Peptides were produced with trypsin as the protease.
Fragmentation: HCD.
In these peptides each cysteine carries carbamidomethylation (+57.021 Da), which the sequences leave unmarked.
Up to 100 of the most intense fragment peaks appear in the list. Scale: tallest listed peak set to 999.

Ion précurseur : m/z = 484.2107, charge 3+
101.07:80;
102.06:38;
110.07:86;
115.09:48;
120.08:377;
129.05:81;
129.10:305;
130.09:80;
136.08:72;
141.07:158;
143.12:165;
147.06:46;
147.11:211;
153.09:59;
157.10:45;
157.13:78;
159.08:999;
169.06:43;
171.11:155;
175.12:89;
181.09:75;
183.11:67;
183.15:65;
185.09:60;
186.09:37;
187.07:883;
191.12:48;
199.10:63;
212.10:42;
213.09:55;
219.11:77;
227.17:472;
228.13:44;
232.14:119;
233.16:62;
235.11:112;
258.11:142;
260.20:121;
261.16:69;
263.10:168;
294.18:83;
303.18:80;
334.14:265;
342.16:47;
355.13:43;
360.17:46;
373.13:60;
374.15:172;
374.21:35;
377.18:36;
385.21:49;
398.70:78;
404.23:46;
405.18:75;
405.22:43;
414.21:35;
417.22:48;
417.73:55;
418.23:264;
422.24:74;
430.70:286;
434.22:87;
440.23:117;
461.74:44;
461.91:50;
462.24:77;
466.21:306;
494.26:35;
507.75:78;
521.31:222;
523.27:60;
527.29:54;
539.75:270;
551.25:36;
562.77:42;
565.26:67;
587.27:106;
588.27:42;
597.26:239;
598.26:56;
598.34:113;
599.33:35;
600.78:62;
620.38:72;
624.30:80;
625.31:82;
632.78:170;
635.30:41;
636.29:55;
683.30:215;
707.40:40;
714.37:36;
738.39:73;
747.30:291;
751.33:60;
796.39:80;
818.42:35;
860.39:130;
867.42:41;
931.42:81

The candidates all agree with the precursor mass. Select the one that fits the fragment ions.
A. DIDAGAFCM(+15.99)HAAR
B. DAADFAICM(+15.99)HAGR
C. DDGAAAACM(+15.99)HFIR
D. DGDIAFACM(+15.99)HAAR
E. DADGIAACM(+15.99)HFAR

Candidate B, DAADFAICM(+15.99)HAGR. b and y ions matched in the spectrum: 1 for A, 17 for B, 1 for C, 1 for D and 3 for E.

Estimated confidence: firm, 99%
What each peak is: 110.07: imm H, 120.08: imm F, 159.08: a2, 169.06: b2-H2O, 175.12: y1, 187.07: b2, 191.12: internal FA-CO, 219.11: internal FA, 232.14: y2, 235.11: internal DF-CO, 258.11: b3, 263.10: internal DF, 303.18: y3, 334.14: internal ADF, 342.16: y6-CH4SO++, 355.13: b4-H2O, 373.13: b4, 374.15: y6++, 398.70: y7-CH4SO++, 405.18: internal AADF, 430.70: y7++, 434.22: y8-CH4SO++, 440.23: y4, 466.21: y8++, 507.75: y9-CH4SO++, 523.27: y5-CH4SO, 539.75: y9++, 565.26: y10-CH4SO++, 587.27: y5, 597.26: y10++, 600.78: y11-CH4SO++, 632.78: y11++, 683.30: y6-CH4SO, 747.30: y6, 796.39: y7-CH4SO, 860.39: y7, 867.42: y8-CH4SO, 931.42: y8